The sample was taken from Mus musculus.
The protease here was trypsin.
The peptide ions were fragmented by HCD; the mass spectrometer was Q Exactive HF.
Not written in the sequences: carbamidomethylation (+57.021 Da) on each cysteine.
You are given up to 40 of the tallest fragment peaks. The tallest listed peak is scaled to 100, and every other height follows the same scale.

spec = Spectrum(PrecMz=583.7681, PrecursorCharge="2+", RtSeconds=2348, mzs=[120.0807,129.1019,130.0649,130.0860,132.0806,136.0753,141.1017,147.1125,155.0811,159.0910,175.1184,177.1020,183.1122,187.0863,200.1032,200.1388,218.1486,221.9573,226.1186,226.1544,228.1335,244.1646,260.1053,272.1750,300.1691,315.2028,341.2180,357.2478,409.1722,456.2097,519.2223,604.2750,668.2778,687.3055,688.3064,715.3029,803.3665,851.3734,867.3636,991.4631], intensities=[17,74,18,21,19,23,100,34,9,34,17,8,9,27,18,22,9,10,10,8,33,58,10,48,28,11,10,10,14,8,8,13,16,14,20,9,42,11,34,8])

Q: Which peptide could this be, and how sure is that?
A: LWAQMQM[Oxidation]DK
How sure: probable

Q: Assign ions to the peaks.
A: y1-18 (129.1019) | y1-17 (130.0860) | y1 (147.1125) | imm(W) (159.0910) | a2 (272.1750) | b2 (300.1691) | y3 (409.1722) | y4-18 (519.2223) | y5-64 (604.2750) | y5 (668.2778) | y7-64 (803.3665) | y7 (867.3636)

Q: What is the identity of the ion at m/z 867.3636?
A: m/z 867.3636 corresponds to y7, i.e. the last 7 residues (AQMQMDK), charge 1+.